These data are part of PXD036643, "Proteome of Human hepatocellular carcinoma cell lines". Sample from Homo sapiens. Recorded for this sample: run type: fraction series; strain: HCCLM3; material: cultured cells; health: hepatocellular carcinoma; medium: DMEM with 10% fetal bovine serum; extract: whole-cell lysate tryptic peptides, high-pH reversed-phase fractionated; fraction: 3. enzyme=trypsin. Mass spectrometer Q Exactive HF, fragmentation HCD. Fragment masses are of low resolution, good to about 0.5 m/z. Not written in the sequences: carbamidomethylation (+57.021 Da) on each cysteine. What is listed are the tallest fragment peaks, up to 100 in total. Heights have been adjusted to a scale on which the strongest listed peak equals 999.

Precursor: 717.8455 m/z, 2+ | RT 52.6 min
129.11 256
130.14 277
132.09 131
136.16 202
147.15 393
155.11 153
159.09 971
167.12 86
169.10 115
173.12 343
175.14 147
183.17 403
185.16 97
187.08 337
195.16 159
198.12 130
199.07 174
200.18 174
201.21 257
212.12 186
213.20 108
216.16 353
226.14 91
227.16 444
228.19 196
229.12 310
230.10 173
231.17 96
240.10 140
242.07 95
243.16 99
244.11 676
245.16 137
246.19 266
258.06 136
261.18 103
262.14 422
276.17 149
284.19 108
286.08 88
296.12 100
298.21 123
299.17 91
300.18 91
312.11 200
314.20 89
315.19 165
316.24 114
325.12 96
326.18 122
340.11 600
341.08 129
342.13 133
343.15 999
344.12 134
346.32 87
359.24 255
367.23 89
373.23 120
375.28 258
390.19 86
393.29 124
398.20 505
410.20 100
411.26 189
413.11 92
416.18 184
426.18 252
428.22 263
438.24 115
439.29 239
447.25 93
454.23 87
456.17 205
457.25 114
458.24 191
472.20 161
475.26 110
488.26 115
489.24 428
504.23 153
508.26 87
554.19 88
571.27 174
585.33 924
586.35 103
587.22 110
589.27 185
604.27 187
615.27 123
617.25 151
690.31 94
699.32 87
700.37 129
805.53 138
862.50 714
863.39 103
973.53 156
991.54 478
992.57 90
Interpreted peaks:
y1-H2O	129.11
y1-NH3	130.14
Y immonium	136.16
y1	147.15
W immonium	159.09
a2	173.12
b2-H2O	183.17
b2	201.21
b3-H2O	240.10
y2	246.19
b3	258.06
y3	359.24
a4	416.18
b4-H2O	426.18
y4	488.26
y5	585.33
y5 iso1	586.35
y7	805.53
y8	862.50
y8 iso1	863.39
y9-H2O	973.53
y9	991.54
y9 iso1	992.57
Possible peptides:
  EAGWEGGYPEIVK (99%)
Precursor mass error: -4.4 ppm
Explained intensity: 34%
Bonds covered: 10 of 12
Protein match: RNA cytosine C(5)-methyltransferase NSUN2 (NSUN2, Q08J23)
Protein positions: 31-43
Taxon: Homo sapiens